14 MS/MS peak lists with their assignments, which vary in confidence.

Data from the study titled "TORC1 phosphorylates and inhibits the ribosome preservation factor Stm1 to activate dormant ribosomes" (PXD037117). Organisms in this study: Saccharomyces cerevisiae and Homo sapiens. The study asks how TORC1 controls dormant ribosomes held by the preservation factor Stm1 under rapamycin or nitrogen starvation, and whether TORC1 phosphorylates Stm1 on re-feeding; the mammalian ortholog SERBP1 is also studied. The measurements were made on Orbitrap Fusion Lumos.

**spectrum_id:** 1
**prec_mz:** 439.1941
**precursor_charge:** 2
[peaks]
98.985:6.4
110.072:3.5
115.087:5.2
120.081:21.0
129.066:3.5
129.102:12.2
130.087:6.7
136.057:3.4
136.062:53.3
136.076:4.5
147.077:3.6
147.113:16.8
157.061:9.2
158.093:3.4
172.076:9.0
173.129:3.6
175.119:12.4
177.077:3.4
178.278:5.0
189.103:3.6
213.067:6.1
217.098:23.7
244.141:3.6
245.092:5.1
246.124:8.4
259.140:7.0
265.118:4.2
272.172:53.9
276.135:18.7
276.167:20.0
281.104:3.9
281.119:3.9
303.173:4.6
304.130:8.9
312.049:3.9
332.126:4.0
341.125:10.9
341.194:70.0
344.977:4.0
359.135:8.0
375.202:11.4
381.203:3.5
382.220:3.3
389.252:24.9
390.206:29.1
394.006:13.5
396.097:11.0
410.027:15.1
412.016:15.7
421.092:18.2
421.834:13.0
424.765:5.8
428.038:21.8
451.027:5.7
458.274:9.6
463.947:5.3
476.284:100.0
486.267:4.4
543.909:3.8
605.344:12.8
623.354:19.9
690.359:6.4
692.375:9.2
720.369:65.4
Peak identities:
* 175.119 = y1
* 276.167 = y2
* 389.252 = y3
* 476.284 = y4
* 623.354 = y5
* 158.093 = y1-NH3
* 259.140 = y2-NH3
* 458.274 = y4-H2O
* 605.344 = y5-H2O
* 303.173 = y5-H2O^2+
* 692.375 = y6-H3PO4
* 157.061 = b2-H3PO4
* 304.130 = b3-H3PO4
* 390.206 = prec-H3PO4^2+
* 120.081 = imm F
Likeliest peptide: SS(+79.97)FSITR
ID confidence: favoured, 80%
Other candidates: S(+79.97)SFSITR - outside chance, 20%
These differ only in where the modification sits.

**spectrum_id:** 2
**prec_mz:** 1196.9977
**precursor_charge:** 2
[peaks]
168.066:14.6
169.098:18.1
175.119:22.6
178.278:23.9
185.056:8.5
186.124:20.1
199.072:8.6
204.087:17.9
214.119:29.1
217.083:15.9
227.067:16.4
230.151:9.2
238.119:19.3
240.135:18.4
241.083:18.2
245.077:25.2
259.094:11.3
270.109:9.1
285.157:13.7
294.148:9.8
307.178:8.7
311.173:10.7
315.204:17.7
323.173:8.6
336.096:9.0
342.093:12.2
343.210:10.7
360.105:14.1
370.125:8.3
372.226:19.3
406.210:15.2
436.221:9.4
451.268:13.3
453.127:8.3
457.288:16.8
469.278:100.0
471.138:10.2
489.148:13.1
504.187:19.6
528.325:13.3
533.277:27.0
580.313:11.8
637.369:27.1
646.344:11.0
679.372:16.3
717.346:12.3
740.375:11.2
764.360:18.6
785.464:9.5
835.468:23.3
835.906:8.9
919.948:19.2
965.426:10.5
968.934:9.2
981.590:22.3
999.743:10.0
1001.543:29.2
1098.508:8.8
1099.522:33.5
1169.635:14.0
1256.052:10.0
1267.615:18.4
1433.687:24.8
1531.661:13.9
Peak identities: no ion series assigned
Likeliest peptide: unidentified

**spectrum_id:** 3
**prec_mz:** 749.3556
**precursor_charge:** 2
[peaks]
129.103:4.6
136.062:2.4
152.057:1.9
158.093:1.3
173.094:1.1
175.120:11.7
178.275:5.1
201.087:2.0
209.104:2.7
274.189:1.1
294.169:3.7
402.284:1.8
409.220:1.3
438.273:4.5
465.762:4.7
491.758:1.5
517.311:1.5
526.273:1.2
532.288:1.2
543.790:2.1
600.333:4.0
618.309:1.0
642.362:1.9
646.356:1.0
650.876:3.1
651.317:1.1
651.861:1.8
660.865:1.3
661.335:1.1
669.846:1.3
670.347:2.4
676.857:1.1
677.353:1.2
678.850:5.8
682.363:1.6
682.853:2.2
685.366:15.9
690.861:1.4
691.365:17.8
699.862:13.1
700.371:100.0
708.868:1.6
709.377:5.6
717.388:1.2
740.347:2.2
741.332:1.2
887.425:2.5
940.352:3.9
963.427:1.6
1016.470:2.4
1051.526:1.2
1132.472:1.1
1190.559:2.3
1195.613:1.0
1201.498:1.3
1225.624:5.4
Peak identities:
* 175.120 = y1
* 532.288 = y4
* 661.335 = y5
* 409.220 = y6^2+
* 465.762 = y7^2+
* 201.087 = b2
* 158.093 = y1-NH3
* 543.790 = y9-H3PO4^2+
* 600.333 = y10-H3PO4^2+
* 491.758 = b9-H3PO4^2+
* 1190.559 = b10-H2O
* 1225.624 = b11-H3PO4
* 173.094 = a2
* 700.371 = prec-H3PO4^2+
* 740.347 = prec-H2O^2+
Likeliest peptide: AEIS(+79.97)SIRENKDR
ID confidence: uncertain, 55%
Other candidates: AEISS(+79.97)IRENKDR - uncertain, 45%
These differ only in where the modification sits.

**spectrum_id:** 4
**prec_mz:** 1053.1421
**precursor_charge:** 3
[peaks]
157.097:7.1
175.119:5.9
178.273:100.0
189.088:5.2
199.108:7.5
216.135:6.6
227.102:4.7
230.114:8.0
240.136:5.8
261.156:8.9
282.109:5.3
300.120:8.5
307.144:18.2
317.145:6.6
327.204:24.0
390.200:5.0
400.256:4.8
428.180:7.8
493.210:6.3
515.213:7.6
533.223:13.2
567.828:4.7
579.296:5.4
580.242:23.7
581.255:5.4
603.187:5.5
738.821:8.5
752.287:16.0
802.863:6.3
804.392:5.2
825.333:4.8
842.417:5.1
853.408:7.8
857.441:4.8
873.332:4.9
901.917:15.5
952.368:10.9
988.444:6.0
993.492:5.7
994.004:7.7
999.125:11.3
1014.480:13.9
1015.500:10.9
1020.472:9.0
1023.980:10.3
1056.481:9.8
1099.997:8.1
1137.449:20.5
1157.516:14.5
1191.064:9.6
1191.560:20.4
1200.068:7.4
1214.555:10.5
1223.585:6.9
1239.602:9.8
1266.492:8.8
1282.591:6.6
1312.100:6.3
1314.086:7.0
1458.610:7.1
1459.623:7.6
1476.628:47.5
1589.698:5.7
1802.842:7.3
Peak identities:
* 307.144 = y2
* 493.210 = y4
* 580.242 = y5
* 752.287 = y7
* 952.368 = y9
* 1137.449 = y11
* 1266.492 = y12
* 1476.628 = y14
* 738.821 = y14^2+
* 802.863 = y15^2+
* 1802.842 = y17
* 901.917 = y17^2+
* 1023.980 = y19^2+
* 533.223 = b5
* 857.441 = b8
* 282.109 = y5-NH3^2+
* 1458.610 = y14-H2O
* 1200.068 = y23-H3PO4^2+
* 300.120 = b3-H2O
* 428.180 = b4-H2O
* 515.213 = b5-H2O
* 189.088 = a2
* 1020.472 = prec-H3PO4^3+
* 199.108 = PT internal
* 216.135 = SK internal
* 230.114 = TQ internal
* 317.145 = TQS internal
* 327.204 = PTK internal
* 581.255 = y5 M+1
* 1459.623 = y14-H2O M+1
Likeliest peptide: DTTQSKPVSS(+79.97)PFPTKPLEGQAEGDSGEC(+57.02)K
ID confidence: favoured, 75%
Other candidates: DTTQSKPVS(+79.97)SPFPTKPLEGQAEGDSGEC(+57.02)K - outside chance, 20%
These differ only in where the modification sits.

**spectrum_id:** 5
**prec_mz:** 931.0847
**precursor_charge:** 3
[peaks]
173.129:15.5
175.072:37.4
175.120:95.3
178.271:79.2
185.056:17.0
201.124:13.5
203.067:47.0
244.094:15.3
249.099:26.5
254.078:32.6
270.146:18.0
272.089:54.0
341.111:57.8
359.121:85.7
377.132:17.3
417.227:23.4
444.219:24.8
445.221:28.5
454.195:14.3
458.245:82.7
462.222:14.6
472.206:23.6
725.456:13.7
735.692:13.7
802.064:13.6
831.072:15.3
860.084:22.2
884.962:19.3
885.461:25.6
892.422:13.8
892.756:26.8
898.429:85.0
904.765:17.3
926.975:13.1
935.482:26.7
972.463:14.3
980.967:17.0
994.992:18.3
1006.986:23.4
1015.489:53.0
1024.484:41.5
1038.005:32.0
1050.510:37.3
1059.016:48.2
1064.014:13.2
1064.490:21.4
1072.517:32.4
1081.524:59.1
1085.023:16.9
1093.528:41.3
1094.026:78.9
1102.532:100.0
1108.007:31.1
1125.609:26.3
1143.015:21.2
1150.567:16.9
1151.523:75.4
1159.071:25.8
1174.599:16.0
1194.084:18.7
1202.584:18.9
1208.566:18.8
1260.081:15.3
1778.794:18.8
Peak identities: no ion series assigned
Likeliest peptide: unknown

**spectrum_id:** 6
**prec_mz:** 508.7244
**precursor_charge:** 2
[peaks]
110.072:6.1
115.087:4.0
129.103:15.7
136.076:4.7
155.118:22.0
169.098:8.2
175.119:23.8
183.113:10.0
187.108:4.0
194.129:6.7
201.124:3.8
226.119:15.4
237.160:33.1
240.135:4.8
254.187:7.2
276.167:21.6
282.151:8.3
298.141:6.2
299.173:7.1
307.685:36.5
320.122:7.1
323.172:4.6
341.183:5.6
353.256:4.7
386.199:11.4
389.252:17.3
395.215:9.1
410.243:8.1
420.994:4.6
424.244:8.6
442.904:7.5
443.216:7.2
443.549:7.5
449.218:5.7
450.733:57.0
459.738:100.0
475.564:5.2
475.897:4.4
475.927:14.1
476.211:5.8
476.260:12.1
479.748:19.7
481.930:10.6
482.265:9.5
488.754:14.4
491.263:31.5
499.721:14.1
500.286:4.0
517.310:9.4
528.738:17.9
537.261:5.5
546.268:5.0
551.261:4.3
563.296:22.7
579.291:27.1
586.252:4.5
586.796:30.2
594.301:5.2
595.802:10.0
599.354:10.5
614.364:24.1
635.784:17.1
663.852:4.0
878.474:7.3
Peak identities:
* 175.119 = y1
* 276.167 = y2
* 491.263 = y5
* 183.113 = b2-H3PO4
* 240.135 = b3-H3PO4
* 341.183 = b4-H3PO4
* 459.738 = prec-H3PO4^2+
* 499.721 = prec-H2O^2+
Likeliest peptide: LS(+79.97)GTSGSATR
ID confidence: favoured, 75%
Other candidates: LSGT(+79.97)SGSATR - outside chance, 15%; LSGTS(+79.97)GSATR - outside chance, 5%
These differ only in where the modification sits.

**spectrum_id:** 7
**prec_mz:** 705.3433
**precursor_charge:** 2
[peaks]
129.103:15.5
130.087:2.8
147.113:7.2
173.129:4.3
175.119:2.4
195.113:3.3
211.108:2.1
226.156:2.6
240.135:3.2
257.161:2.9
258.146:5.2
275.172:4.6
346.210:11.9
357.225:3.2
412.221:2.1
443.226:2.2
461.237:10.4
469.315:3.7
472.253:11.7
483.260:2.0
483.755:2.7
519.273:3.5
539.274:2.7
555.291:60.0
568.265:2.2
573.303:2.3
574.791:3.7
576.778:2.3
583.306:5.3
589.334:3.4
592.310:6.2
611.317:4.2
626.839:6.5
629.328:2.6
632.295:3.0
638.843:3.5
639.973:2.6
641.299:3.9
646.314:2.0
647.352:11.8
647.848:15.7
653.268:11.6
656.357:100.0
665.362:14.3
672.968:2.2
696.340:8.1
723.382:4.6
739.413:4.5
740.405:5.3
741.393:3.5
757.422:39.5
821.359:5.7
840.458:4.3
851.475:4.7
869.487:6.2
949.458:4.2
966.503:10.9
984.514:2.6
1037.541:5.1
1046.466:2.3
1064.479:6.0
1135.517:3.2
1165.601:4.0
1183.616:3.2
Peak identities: no ion series assigned
Likeliest peptide: unassigned

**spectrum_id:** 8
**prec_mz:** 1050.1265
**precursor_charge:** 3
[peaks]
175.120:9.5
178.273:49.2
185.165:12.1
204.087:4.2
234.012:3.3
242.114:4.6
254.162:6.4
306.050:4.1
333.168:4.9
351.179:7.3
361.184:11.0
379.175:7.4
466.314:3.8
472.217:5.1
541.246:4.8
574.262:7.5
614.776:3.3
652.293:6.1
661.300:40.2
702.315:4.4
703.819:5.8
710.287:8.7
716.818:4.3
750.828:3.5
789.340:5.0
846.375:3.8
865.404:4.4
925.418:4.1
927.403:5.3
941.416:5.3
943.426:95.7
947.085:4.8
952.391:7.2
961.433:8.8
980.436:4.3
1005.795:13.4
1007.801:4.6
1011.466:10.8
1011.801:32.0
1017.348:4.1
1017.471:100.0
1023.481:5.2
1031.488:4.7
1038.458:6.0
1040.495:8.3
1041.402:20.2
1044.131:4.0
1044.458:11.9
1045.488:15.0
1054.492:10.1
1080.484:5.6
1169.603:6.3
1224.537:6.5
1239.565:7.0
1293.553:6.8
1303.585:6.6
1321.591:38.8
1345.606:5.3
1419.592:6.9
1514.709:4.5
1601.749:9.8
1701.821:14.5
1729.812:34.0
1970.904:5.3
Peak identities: no ion series assigned
Likeliest peptide: no confident match

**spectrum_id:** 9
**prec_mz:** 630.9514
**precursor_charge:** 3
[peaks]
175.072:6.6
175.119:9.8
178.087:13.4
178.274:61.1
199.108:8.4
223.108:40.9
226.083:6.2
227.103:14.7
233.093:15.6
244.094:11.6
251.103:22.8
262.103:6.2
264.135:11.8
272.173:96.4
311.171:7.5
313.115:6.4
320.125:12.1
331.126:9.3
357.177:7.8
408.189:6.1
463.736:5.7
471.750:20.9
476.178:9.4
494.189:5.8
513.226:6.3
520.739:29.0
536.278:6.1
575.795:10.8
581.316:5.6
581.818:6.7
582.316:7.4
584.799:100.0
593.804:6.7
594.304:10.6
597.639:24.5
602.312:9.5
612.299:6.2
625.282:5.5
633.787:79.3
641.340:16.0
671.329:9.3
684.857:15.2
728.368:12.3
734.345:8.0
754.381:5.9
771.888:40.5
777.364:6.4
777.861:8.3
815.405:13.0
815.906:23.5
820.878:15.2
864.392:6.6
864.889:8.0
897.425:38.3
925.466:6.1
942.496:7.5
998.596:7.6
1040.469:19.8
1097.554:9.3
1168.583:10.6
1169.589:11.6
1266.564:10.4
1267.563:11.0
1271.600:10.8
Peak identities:
* 175.119 = y1
* 272.173 = y2
* 1040.469 = y9
* 520.739 = y9^2+
* 1266.564 = y11
* 633.787 = y11^2+
* 777.364 = y14^2+
* 820.878 = y15^2+
* 864.392 = y16^2+
* 251.103 = b2
* 625.282 = b6
* 942.496 = y9-H3PO4
* 471.750 = y9-H3PO4^2+
* 1168.583 = y11-H3PO4
* 584.799 = y11-H3PO4^2+
* 684.857 = y13-H3PO4^2+
* 728.368 = y14-H3PO4^2+
* 771.888 = y15-H3PO4^2+
* 815.405 = y16-H3PO4^2+
* 233.093 = b2-H2O
* 320.125 = b3-H2O
* 494.189 = b5-H2O
* 223.108 = a2
* 175.072 = SS internal
* 199.108 = PE-CO internal
* 227.103 = PE internal
* 244.094 = SSS-H2O internal
* 262.103 = SSS internal
* 602.312 = PFGSRG internal
* 777.861 = y14^2+ M+1
* 815.906 = y16-H3PO4^2+ M+1
* 864.889 = y16^2+ M+1
* 1169.589 = y11-H3PO4 M+1
* 1267.563 = y11 M+1
Likeliest peptide: YSSSSIPEPFGSRGS(+79.97)PR
ID confidence: probable, 90%
Other candidates: YSSSSIPEPFGS(+79.97)RGSPR - outside chance, 10%
These differ only in where the modification sits.
Calculated monoisotopic mass: 1889.8309 Da; Precursor mass error: +0.8 ppm; Residues the ladder does not order: S4-I6, P7-E8, P9-S15

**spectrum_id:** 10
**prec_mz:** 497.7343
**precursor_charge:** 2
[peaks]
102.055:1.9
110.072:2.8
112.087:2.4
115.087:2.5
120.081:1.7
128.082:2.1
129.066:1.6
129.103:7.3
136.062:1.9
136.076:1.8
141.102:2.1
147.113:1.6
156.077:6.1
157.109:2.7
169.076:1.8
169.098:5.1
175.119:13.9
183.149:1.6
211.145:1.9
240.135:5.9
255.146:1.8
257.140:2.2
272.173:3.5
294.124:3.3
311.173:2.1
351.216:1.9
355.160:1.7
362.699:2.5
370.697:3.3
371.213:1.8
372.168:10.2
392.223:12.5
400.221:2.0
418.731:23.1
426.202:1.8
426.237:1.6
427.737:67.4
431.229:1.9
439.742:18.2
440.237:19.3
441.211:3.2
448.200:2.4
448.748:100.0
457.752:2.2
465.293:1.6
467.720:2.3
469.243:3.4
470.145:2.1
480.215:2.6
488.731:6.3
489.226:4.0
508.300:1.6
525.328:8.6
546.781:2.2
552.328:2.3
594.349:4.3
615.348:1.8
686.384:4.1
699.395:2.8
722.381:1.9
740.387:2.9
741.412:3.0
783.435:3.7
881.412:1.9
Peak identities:
* 175.119 = y1
* 272.173 = y2
* 157.109 = y1-H2O
* 255.146 = y2-NH3
* 740.387 = y6-H3PO4
* 370.697 = y6-H3PO4^2+
* 722.381 = b6-H3PO4
* 448.748 = prec-H3PO4^2+
* 488.731 = prec-H2O^2+
* 489.226 = prec-NH3^2+
* 110.072 = imm H
* 112.087 = imm R-NH3
* 136.076 = imm Y
Likeliest peptide: RHS(+79.97)YVPR
ID confidence: secure, 99%
Calculated monoisotopic mass: 993.4546 Da; Precursor mass error: -0.5 ppm; Residues the ladder does not order: R1-V5

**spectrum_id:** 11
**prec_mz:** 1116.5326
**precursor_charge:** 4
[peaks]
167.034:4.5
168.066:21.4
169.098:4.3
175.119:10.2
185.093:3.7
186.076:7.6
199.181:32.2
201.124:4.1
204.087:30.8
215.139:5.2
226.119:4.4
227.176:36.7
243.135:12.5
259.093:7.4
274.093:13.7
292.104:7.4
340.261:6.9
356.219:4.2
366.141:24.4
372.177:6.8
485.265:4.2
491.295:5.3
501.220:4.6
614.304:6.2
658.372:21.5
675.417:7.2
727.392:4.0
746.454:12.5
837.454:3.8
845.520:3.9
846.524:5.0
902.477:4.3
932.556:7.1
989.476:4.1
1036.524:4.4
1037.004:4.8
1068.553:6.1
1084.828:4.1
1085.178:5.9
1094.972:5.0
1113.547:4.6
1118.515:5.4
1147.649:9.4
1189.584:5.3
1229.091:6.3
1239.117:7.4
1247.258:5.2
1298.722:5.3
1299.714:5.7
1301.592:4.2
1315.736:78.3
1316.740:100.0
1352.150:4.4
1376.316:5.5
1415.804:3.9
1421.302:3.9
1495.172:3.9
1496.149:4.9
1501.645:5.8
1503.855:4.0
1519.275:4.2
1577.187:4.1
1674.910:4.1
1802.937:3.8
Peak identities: no ion series assigned
Likeliest peptide: not identified

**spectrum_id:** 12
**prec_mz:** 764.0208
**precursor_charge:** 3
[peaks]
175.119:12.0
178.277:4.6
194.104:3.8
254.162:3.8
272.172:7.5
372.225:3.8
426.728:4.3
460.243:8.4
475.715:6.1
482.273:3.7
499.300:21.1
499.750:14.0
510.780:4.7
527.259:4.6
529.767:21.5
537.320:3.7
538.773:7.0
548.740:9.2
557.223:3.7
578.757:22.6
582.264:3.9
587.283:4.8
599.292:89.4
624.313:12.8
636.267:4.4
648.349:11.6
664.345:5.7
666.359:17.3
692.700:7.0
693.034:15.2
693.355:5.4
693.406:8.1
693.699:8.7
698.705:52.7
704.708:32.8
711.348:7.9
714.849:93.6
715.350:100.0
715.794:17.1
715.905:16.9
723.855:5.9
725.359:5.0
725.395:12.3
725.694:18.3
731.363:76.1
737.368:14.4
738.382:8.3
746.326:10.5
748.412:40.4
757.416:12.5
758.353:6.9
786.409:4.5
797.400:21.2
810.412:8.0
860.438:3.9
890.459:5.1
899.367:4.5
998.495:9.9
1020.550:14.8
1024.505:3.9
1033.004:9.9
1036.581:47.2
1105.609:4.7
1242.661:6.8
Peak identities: no ion series assigned
Likeliest peptide: unidentified

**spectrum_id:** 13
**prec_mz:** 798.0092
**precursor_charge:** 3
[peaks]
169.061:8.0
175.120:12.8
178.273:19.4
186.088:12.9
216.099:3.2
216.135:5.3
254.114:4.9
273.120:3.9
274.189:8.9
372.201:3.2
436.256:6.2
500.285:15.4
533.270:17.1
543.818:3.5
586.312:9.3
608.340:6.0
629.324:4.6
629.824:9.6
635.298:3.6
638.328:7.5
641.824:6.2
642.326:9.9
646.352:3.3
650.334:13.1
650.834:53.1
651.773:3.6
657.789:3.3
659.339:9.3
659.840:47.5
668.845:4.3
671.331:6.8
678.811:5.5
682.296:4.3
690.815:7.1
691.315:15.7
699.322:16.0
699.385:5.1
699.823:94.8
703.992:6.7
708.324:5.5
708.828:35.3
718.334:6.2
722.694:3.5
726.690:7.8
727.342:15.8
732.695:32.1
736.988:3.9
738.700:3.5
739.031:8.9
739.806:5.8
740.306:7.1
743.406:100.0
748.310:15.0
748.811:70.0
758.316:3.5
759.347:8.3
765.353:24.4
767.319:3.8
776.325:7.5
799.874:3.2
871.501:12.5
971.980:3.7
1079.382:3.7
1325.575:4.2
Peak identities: no ion series assigned
Likeliest peptide: not identified

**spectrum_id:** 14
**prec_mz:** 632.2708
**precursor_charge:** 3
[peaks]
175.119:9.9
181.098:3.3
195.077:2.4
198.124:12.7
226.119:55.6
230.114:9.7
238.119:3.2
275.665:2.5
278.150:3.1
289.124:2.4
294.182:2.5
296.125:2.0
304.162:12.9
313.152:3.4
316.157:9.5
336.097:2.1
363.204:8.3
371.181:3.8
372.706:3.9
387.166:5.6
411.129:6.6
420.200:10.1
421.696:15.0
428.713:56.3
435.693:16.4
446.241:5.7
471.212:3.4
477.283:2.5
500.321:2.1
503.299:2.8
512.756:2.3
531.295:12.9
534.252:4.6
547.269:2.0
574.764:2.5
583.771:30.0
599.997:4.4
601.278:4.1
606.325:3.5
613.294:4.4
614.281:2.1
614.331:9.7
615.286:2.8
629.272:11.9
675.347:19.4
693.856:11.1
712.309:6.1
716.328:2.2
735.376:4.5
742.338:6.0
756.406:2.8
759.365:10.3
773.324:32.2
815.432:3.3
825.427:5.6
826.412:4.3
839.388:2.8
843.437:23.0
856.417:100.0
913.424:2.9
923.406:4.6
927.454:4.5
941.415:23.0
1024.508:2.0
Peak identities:
* 175.119 = y1
* 304.162 = y2
* 534.252 = y4
* 316.157 = y5^2+
* 759.365 = y6
* 856.417 = y7
* 428.713 = y7^2+
* 927.454 = y8
* 1024.508 = y9
* 512.756 = y9^2+
* 230.114 = b2
* 411.129 = b3
* 613.294 = y5-H2O
* 614.281 = y5-NH3
* 742.338 = y6-NH3
* 371.181 = y6-H2O^2+
* 839.388 = y7-NH3
* 420.200 = y7-NH3^2+
* 547.269 = y10-H3PO4^2+
* 693.856 = y13-H3PO4^2+
* 313.152 = b3-H3PO4
* 606.325 = b6-H3PO4
* 773.324 = b7-H3PO4
* 941.415 = b9-H3PO4
* 198.124 = PQ-CO internal
* 226.119 = PQ internal
* 294.182 = PPV internal
* 336.097 = S(+79.97)PA internal
* 629.272 = PPVS(+79.97)PA internal
Likeliest peptide: TQT(+79.97)PPVS(+79.97)PAPQPTEER
ID confidence: probable, 90%
Other candidates: T(+79.97)QTPPVS(+79.97)PAPQPTEER - outside chance, 5%
These differ only in where the modification sits.
Calculated monoisotopic mass: 1893.7911 Da; Precursor mass error: -0.3 ppm; Residues the ladder does not order: T1-Q2, P4-S7, T13-E14